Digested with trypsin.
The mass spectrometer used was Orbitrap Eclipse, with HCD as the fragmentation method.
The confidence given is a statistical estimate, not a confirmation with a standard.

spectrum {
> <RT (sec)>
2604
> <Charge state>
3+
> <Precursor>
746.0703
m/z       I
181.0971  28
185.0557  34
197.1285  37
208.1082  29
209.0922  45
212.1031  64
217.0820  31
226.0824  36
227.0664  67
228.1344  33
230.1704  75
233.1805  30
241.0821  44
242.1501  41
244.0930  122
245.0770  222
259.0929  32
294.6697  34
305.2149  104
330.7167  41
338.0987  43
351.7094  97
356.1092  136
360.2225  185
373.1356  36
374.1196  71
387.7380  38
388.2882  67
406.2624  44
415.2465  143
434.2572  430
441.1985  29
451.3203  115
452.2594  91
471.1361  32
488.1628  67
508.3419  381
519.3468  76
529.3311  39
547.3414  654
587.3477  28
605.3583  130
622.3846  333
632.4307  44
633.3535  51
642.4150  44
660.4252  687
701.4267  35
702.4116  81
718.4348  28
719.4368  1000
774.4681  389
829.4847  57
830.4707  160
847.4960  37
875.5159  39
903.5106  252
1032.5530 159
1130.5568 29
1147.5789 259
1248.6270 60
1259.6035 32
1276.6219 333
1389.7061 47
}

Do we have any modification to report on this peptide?
Yes. Modification(s): a TMTpro tag on the N-terminus and a TMTpro tag on K14.

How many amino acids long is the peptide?
A total of 14 residues.

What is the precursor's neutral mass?
2235.189 Da = 3 × (m/z − 1.00728).

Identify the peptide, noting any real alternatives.
#1 (+304.21)-EILNEEDEIQPNGK(+304.21) (firm, 99%)

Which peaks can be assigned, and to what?
451.3203 (y(1)), 508.3419 (y(2)), 622.3846 (y(3)), 719.4368 (y(4)), 360.2225 (y(4)^2), 847.4960 (y(5)), 434.2572 (b(1)), 547.3414 (b(2)), 660.4252 (b(3)), 774.4681 (b(4)), 903.5106 (b(5)), 1032.5530 (b(6)), 1147.5789 (b(7)), 1276.6219 (b(8)), 1389.7061 (b(9)), 605.3583 (y(3)-17), 701.4267 (y(4)-18), 702.4116 (y(4)-17), 351.7094 (y(4)-17^2), 830.4707 (y(5)-17), 529.3311 (b(2)-18), 642.4150 (b(3)-18), 1130.5568 (b(7)-17), 1259.6035 (b(8)-17), 406.2624 (a(1)), 519.3468 (a(2)), 632.4307 (a(3)), 875.5159 (a(5)), 1248.6270 (a(8)), 212.1031 (internal-PN), 217.0820 (internal-ED-28), 226.0824 (internal-NE-18), 227.0664 (internal-ED-18), 228.1344 (internal-LN), 241.0821 (internal-EE-18), 242.1501 (internal-IQ), 244.0930 (internal-NE), 245.0770 (internal-ED), 259.0929 (internal-EE), 356.1092 (internal-EED-18), 373.1356 (internal-NEE), 374.1196 (internal-EED), 488.1628 (internal-NEED), 305.2149 (cleaved tag)